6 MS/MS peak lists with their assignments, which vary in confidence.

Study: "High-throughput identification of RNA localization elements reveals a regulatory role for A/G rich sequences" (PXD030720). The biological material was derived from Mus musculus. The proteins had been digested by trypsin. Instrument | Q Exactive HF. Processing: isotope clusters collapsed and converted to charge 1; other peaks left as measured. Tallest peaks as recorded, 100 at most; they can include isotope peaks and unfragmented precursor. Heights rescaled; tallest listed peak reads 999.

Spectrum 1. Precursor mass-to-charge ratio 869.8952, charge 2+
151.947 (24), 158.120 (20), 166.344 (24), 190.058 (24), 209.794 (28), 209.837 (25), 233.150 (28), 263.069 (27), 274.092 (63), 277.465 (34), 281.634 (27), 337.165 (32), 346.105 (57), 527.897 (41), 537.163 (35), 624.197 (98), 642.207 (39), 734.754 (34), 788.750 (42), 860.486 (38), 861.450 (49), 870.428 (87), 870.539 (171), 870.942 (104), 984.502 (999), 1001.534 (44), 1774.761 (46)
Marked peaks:
- int(M[Oxidation]D), 263.069
- b5-18, 624.197
- b5, 642.207
- y10, 984.502
Match: DYM[Oxidation]DTLPPTVGDDVGK (0.60)

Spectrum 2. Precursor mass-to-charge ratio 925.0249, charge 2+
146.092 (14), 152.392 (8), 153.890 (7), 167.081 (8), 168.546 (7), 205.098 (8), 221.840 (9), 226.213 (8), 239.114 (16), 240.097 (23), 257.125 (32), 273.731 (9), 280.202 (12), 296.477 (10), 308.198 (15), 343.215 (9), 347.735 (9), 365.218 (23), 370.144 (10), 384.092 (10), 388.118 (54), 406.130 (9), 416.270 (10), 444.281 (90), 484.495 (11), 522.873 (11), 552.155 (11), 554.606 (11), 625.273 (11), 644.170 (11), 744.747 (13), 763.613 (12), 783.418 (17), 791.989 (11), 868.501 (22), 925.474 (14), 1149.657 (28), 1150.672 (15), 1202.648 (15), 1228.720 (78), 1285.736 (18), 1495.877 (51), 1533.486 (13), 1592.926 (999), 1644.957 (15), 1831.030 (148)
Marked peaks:
- b2-18, 239.114
- b2-17, 240.097
- b2, 257.125
- int(PPL), 308.198
- int(PPLG), 365.218
- y4, 444.281
- y12, 1228.720
- y13, 1285.736
- y15, 1495.877
- y16, 1592.926
Match: QQPPLGPSSSLLSLPSLK (0.90)
Modifications: none
Chemical formula: C83H141N21O26
Matched intensity: 69%

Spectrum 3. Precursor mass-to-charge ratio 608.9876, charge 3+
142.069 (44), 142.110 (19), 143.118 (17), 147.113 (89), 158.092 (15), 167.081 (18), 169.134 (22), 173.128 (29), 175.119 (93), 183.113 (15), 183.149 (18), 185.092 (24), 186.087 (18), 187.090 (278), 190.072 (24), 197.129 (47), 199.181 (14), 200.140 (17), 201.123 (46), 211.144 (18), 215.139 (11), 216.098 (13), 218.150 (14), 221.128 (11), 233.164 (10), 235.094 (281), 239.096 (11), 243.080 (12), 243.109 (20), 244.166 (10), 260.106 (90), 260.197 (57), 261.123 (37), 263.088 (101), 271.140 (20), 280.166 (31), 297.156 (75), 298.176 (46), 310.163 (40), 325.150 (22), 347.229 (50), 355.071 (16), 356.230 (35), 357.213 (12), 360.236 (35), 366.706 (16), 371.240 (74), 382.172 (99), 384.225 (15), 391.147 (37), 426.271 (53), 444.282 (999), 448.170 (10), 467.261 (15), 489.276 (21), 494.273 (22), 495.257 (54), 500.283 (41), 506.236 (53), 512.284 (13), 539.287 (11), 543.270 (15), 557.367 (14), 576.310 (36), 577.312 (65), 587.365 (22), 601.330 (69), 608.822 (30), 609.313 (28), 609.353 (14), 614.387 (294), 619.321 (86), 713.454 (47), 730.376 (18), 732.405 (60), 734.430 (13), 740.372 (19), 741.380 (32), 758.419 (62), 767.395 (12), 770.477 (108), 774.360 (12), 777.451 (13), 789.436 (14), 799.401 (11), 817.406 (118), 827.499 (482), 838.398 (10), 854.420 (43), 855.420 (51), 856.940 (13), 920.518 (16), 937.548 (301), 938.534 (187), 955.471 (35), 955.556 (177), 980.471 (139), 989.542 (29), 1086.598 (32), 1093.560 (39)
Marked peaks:
- y1-17, 158.092
- y1, 175.119
- a2, 183.149
- b2, 211.144
- b6^2, 310.163
- b7^2, 366.706
- y3, 371.240
- y4, 500.283
- b10-18^2, 539.287
- y5, 601.330
- b6, 619.321
- y6, 730.376
- b7, 732.405
- y7-18, 799.401
- y7, 817.406
- y8, 980.471
- y9, 1093.560
Match: LPVGDHLIYSETEPVR (0.90)
Modifications: none
Chemical formula: C82H129N21O26
Matched intensity: 14%

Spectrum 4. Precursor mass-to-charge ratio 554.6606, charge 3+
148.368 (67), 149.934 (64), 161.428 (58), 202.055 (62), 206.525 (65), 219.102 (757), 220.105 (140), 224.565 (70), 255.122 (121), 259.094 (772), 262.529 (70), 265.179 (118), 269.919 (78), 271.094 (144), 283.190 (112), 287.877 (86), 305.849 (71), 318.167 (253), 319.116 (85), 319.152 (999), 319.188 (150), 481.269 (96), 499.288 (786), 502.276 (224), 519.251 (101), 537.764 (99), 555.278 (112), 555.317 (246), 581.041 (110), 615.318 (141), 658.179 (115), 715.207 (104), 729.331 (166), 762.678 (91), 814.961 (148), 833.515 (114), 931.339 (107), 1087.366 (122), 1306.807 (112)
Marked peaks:
- b2, 259.094
- y11, 1306.807
Match: EEPKVPPIRIQLSR (0.60)

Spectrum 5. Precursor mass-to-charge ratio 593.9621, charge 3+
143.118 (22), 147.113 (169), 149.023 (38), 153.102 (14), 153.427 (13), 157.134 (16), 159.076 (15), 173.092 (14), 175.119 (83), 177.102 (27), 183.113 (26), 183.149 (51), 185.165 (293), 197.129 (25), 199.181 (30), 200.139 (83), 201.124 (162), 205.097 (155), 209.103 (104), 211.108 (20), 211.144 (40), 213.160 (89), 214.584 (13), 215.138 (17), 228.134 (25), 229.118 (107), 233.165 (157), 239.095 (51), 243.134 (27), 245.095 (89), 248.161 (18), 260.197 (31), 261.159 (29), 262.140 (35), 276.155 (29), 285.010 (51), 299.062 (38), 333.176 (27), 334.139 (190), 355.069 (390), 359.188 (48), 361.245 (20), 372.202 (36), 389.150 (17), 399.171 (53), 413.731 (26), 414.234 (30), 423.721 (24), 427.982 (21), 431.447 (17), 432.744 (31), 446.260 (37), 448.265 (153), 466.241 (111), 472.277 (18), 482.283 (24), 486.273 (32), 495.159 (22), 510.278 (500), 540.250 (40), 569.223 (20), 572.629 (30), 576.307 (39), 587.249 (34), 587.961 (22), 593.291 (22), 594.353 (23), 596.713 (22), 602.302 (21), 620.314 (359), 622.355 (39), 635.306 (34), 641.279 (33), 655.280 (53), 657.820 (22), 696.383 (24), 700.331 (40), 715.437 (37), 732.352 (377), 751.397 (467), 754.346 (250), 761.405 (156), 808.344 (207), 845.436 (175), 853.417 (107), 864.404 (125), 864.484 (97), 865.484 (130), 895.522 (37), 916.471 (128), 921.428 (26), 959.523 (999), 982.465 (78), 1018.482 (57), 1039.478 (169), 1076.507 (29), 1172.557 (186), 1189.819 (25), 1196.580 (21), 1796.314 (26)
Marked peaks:
- y1, 147.113
- b2, 209.103
- y2, 262.140
- y3, 333.176
- b8^2, 359.188
- int(PGPM[Oxidation]), 399.171
- y4, 446.260
- b5, 466.241
- precursor-64^3, 572.629
- precursor-18^3, 587.961
- b7-18, 602.302
- b7, 620.314
- y13^2, 657.820
- y7, 732.352
- y8, 845.436
- b9, 864.404
- y9, 916.471
Match: AHSGLPGPM[Oxidation]ALGNDLADK (0.99)
Modifications: oxidation on M9
Chemical formula: C75H122N22O26S
Matched intensity: 21%

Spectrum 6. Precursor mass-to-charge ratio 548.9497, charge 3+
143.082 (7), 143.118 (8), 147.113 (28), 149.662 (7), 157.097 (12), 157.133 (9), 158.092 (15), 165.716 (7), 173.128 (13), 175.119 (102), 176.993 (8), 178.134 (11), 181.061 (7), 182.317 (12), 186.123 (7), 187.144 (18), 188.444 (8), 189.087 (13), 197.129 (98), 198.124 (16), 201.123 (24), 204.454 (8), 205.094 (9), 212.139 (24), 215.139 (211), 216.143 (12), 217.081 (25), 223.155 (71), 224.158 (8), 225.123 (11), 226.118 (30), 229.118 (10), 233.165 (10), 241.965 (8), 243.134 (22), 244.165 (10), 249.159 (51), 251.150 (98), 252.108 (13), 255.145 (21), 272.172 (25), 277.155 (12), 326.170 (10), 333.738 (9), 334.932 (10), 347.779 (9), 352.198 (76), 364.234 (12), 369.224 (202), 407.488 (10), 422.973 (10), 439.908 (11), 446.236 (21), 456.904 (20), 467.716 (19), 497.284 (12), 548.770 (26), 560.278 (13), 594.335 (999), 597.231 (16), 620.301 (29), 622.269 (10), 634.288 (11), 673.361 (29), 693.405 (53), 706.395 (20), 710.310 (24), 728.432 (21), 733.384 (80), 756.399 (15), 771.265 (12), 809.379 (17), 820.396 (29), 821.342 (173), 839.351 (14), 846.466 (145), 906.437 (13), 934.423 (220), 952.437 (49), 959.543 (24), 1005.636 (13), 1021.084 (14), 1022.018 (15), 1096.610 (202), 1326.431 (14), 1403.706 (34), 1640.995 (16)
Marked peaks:
- y1-17, 158.092
- int(IS-28), 173.128
- y1, 175.119
- int(SE-28), 189.087
- int(VP), 197.129
- int(PQ-28), 198.124
- int(IS), 201.123
- a2, 215.139
- a2 13C, 216.143
- int(SE), 217.081
- b2-18, 225.123
- int(PQ), 226.118
- b2, 243.134
- int(HN), 252.108
- y2-17, 255.145
- y2, 272.172
- y3-17, 352.198
- y3, 369.224
- b8-18^2, 467.716
- y4, 497.284
- y5, 594.335
- y6, 693.405
- b7-18, 821.342
- b7, 839.351
- b8-18, 934.423
- b8, 952.437
Match: EISEEHNLVPQPPR (0.99)
Modifications: none
Chemical formula: C71H113N21O24
Matched intensity: 63%